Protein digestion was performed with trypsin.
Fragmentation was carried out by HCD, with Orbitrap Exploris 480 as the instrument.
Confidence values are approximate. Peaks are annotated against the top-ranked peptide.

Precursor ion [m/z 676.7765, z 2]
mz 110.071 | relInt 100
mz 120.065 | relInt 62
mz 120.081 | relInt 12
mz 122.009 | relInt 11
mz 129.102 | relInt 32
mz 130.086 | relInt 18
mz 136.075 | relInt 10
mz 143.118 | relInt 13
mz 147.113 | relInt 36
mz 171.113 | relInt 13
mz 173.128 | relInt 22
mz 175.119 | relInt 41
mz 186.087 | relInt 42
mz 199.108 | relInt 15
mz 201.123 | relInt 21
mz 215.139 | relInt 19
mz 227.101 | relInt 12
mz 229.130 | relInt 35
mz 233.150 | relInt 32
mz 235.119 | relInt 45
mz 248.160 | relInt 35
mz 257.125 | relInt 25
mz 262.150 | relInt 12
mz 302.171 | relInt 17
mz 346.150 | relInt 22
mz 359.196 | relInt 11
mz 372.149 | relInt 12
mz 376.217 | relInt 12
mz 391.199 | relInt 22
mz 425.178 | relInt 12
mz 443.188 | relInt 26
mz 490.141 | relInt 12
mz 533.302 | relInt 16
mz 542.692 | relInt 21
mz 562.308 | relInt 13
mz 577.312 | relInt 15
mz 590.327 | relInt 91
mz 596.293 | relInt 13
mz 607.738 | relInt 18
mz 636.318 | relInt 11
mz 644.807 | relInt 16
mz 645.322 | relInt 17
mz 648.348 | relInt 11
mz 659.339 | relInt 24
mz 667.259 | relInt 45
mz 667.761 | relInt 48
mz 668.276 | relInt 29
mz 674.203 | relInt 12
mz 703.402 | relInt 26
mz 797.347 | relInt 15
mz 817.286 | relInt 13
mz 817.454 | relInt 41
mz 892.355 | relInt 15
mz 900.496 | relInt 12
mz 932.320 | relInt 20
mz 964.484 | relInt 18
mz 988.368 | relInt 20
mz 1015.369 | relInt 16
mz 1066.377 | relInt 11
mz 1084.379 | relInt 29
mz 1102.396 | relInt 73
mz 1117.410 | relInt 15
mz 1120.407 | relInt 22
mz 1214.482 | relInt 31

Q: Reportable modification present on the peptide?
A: None.

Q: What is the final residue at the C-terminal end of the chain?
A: Threonine, T.

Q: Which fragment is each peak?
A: 120.065 [y1 +T] | 233.150 [y2 +L] | 186.087 [b3 +AGG] | 257.125 [b4 +A] | 443.188 [b6 +GE] | 817.286 [b10] | 932.320 [b11 +D] | 1120.407 [b13 +TS] | 215.139 [y2-18] | 302.171 [y3-18] | 892.355 [y9-18] | 425.178 [b6-18] | 1015.369 [b12-18] | 1102.396 [b13-18] | 229.130 [a4]

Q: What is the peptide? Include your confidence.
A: AGGAGEGSDDDTSLT
ID confidence: 0.99
Alternatives: -